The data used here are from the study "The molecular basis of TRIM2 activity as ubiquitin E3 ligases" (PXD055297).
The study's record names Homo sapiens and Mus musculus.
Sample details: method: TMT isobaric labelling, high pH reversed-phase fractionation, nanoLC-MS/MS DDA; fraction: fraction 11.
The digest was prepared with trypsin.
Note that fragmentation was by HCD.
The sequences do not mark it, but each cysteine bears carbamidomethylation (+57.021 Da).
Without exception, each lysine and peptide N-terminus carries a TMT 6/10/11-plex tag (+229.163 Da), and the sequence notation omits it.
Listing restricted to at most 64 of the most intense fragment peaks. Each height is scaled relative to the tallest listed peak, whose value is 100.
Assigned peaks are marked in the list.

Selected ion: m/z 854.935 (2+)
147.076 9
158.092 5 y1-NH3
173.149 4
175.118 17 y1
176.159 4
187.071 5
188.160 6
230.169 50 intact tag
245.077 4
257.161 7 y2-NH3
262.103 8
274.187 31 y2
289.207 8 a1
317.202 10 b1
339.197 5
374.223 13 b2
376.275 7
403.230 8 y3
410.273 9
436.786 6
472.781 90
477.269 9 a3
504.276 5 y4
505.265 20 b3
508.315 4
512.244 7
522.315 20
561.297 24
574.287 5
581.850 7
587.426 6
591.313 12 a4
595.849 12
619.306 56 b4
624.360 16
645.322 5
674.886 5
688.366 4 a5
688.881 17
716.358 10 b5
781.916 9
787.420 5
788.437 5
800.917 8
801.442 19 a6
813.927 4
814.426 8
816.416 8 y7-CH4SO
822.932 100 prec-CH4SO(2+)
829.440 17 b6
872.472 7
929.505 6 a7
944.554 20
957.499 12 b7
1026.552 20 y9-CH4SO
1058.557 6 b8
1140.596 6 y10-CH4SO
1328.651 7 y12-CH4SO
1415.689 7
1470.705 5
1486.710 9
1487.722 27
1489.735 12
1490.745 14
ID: SGMNPIQTM(+15.99)TEVR
Match confidence: secure, 99%
Calculated mass: 1707.8487 Da; Matched intensity: 52%; Cleavages seen: 12 of 12; Termini: one end was not made by the enzyme; Residues the ladder does not order: none